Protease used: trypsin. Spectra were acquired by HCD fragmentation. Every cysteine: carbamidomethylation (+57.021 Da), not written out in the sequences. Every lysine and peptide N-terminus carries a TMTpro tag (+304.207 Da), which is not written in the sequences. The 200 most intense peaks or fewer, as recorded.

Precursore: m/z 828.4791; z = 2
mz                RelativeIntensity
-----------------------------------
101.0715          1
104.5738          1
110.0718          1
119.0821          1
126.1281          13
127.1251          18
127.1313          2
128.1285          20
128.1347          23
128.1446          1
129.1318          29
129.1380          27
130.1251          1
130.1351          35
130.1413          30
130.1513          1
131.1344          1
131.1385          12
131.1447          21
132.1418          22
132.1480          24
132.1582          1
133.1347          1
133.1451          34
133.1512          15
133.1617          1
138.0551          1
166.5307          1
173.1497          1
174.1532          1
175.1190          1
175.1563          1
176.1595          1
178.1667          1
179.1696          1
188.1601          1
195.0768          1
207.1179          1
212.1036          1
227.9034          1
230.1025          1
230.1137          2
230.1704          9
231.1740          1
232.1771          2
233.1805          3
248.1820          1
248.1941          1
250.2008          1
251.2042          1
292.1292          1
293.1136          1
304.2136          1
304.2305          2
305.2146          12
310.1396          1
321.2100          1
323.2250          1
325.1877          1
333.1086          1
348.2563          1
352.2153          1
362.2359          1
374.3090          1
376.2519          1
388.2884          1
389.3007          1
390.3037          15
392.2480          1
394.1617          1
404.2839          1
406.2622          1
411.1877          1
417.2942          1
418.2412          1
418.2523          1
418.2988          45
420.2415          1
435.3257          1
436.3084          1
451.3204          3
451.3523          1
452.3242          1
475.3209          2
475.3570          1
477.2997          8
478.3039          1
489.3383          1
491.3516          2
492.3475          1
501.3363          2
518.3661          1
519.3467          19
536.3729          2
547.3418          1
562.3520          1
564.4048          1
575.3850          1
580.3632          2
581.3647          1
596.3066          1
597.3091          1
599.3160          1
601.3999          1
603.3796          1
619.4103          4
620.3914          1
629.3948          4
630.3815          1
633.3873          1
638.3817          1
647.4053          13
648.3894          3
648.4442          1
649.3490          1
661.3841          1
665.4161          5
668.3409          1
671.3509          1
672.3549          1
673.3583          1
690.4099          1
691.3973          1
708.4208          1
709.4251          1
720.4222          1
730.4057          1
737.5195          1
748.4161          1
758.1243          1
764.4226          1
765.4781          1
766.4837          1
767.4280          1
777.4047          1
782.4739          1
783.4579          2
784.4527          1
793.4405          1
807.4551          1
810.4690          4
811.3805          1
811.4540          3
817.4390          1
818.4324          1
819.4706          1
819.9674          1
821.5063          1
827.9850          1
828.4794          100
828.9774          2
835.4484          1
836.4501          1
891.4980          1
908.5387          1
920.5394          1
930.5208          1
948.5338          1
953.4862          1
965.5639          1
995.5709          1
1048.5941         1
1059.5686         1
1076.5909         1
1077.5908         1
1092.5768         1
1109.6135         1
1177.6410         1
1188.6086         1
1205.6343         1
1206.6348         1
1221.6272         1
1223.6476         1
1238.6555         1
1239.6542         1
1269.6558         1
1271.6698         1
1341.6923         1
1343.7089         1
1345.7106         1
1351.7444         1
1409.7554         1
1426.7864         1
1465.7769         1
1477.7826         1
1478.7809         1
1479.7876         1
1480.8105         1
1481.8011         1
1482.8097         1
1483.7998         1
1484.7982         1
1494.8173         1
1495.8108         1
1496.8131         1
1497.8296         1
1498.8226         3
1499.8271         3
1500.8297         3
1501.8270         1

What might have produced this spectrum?
LENSSLQEK
How sure: 0.99
Other possibilities: none

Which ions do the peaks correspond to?
* 101.0715 = imm Q
* 126.1281 = reporter ion
* 127.1251 = reporter ion
* 127.1313 = reporter ion
* 128.1285 = reporter ion
* 128.1347 = reporter ion
* 129.1318 = reporter ion
* 129.1380 = reporter ion
* 130.1351 = reporter ion
* 130.1413 = reporter ion
* 131.1344 = reporter ion
* 131.1385 = reporter ion
* 131.1447 = reporter ion
* 132.1418 = reporter ion
* 132.1480 = reporter ion
* 133.1451 = reporter ion
* 133.1512 = reporter ion
* 305.2146 = tag ion
* 390.3037 = a(1)
* 418.2988 = b(1)
* 451.3204 = y(1)
* 452.3242 = y(1) M+1
* 519.3467 = a(2)
* 547.3418 = b(2)
* 562.3520 = y(2)-H2O
* 580.3632 = y(2)
* 581.3647 = y(2) M+1
* 633.3873 = a(3)
* 661.3841 = b(3)
* 690.4099 = y(3)-H2O
* 691.3973 = y(3)-NH3
* 708.4208 = y(3)
* 709.4251 = y(3) M+1
* 720.4222 = a(4)
* 730.4057 = b(4)-H2O
* 748.4161 = b(4)
* 807.4551 = a(5)
* 817.4390 = b(5)-H2O
* 819.4706 = p-H2O^2
* 819.9674 = p-NH3^2
* 821.5063 = y(4)
* 828.4794 = p^2
* 828.9774 = p^2 M+1
* 835.4484 = b(5)
* 836.4501 = b(5) M+1
* 908.5387 = y(5)
* 920.5394 = a(6)
* 930.5208 = b(6)-H2O
* 948.5338 = b(6)
* 995.5709 = y(6)
* 1048.5941 = a(7)
* 1059.5686 = b(7)-NH3
* 1076.5909 = b(7)
* 1077.5908 = b(7) M+1
* 1092.5768 = y(7)-NH3
* 1109.6135 = y(7)
* 1177.6410 = a(8)
* 1188.6086 = b(8)-NH3
* 1205.6343 = b(8)
* 1206.6348 = b(8) M+1
* 1221.6272 = y(8)-NH3
* 1238.6555 = y(8)
* 1239.6542 = y(8) M+1

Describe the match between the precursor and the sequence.
With a calculated m/z of 828.4766, the error comes to +3.0 ppm.

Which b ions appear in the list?
b1, b2, b3, b4, b5, b6, b7 and b8.